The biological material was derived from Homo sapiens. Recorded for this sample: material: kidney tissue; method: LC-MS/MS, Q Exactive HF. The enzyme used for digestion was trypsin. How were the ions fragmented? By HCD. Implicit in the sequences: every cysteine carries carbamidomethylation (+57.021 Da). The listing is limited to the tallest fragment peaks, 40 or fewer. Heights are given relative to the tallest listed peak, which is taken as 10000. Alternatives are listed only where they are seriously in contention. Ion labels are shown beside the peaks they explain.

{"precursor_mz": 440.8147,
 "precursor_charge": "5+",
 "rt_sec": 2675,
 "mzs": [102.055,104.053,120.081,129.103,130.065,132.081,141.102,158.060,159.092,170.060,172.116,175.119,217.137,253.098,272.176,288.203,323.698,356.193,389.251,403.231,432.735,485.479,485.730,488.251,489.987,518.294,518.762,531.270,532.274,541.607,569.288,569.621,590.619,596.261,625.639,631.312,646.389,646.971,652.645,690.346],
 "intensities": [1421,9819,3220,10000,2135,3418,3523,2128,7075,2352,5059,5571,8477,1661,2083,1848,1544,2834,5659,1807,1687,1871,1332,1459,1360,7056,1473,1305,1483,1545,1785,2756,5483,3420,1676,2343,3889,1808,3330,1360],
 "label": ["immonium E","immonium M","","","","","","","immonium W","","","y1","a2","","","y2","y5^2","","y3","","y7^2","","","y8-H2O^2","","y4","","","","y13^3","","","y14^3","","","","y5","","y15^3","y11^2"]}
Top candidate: MLWM[+15.9949]DKEKEESMKETLR 55%; alternatively M[+15.9949]LWMDKEKEESMKETLR 40%
The fragments leave the site open.
Neutral mass: 2199.037 Da